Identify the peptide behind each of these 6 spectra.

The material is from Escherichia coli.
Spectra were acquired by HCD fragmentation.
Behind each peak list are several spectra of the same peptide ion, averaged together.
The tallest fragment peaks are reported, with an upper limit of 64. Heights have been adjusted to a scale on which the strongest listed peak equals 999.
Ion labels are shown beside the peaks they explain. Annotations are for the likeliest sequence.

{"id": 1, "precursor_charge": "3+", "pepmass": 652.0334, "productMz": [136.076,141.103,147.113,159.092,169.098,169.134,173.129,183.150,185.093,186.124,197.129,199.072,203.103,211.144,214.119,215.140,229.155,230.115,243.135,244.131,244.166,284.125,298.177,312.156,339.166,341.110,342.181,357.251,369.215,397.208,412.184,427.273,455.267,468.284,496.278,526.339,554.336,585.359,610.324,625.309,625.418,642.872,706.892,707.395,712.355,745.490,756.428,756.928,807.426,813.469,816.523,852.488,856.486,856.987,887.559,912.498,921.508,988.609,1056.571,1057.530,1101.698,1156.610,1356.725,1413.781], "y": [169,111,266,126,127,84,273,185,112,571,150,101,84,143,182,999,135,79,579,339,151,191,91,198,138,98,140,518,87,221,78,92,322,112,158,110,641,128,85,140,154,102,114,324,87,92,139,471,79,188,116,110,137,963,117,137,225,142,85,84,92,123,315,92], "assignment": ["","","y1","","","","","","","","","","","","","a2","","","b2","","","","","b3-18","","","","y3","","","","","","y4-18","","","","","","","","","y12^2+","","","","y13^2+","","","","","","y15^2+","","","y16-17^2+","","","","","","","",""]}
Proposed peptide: LESLVEDLVNRSIEPLK (confidence 90%)
Formula: C86H148N22O29; Calculated monoisotopic mass: 1953.0783 Da; Matched intensity: 25%; Taxon: Escherichia coli

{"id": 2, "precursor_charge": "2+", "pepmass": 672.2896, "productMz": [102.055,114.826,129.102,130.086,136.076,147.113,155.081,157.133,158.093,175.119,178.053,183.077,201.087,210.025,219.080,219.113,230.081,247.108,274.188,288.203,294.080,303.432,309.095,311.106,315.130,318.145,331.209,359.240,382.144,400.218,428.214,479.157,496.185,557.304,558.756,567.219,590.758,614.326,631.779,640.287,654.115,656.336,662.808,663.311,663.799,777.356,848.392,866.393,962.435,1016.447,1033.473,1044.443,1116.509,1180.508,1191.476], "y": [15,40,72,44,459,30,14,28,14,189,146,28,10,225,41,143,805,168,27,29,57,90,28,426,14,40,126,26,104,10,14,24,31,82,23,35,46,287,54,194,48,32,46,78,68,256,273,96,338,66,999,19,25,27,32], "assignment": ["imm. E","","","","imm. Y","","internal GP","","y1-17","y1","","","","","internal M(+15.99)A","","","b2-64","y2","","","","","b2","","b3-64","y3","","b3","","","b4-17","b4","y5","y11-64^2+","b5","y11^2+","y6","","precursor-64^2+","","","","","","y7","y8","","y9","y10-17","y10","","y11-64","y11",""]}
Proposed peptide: YM(+15.99)ANAM(+31.99)GPEGVR (confidence 99%)
Formula: C54H86N16O20S2; Calculated monoisotopic mass: 1342.5646 Da; Matched intensity: 65%; Taxon: Escherichia coli

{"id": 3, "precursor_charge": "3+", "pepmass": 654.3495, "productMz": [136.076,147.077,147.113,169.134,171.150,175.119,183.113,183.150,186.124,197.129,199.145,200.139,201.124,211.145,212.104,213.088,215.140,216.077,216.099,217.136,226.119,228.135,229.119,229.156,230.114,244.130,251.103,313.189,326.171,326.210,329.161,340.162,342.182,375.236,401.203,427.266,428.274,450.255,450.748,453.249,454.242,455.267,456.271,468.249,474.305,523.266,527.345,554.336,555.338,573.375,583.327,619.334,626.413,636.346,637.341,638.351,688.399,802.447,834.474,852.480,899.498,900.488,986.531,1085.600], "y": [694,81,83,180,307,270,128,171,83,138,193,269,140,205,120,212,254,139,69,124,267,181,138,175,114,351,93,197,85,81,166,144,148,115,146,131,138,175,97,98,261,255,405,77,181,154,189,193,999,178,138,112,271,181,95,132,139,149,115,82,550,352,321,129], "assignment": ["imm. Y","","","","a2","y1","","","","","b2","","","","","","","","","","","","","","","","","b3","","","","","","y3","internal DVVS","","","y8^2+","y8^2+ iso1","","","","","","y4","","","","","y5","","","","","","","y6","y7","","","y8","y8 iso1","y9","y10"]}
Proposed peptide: VVNIASYQ(+0.98)VSPNDVVSIR (confidence 90%) / VVN(+0.98)IASYQVSPNDVVSIR (confidence 10%)
The fragments leave the site open.
Formula: C86H141N23O29; Calculated monoisotopic mass: 1960.0266 Da; Matched intensity: 33%; Taxon: Escherichia coli

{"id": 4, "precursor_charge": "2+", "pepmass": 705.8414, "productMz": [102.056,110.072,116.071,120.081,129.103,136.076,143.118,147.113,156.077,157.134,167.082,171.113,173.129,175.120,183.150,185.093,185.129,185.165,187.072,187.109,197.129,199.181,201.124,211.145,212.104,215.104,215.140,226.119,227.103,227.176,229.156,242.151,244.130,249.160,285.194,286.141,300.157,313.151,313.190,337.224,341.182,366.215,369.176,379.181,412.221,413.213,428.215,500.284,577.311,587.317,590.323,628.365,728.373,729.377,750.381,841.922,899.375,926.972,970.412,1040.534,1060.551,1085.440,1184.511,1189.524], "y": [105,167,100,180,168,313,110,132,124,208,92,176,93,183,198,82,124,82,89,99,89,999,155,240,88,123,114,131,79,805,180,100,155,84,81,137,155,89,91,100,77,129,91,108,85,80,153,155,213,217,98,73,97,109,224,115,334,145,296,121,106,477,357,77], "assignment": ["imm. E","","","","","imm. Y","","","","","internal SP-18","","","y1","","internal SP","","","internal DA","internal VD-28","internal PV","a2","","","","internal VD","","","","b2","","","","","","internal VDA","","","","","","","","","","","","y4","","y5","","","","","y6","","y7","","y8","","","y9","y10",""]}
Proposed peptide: LLVDAC(+45.99)YSPVER (confidence 99%)
Formula: C61H99N15O19S2; Calculated monoisotopic mass: 1409.6683 Da; Matched intensity: 48%; Taxon: Escherichia coli

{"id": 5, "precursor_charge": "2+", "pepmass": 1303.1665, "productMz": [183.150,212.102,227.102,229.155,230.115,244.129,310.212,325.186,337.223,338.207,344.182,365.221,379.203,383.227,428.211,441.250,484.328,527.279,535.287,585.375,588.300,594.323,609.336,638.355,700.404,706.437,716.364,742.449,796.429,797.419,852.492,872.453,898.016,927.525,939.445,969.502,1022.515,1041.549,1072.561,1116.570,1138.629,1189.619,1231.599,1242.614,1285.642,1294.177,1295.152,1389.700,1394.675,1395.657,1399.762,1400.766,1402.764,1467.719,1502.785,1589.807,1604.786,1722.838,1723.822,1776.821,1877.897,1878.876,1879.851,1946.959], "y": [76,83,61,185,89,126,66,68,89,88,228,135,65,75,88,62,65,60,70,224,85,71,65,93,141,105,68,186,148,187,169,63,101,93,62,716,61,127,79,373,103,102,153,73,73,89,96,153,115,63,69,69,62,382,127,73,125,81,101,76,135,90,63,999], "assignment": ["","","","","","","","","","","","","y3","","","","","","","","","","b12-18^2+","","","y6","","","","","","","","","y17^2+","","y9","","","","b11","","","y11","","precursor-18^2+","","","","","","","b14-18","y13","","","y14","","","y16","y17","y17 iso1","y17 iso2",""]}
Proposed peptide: STLLSLITGDHPQGYSNDLTLFGR (confidence 90%)
Formula: C115H181N31O38; Calculated monoisotopic mass: 2604.3184 Da; Matched intensity: 18%

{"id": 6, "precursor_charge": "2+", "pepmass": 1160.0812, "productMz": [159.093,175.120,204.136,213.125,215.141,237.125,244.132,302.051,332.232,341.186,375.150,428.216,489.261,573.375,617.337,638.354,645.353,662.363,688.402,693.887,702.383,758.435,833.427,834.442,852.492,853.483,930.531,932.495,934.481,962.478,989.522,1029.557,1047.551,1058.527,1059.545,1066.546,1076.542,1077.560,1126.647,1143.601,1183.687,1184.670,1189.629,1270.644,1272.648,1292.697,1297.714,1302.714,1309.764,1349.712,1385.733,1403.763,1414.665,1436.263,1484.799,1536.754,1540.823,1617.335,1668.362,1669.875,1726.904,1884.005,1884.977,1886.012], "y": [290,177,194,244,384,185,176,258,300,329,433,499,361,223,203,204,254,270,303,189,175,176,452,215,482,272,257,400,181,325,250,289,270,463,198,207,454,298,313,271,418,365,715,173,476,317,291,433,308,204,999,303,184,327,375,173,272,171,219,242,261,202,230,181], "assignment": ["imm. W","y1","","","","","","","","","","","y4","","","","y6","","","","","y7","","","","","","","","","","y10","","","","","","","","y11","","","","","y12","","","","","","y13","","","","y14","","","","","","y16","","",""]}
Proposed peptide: AGGMYLNQVIENGDVLGVAWGR (confidence 90%)
Formula: C102H159N29O31S; Calculated monoisotopic mass: 2318.1478 Da; Matched intensity: 20%; Taxon: Escherichia coli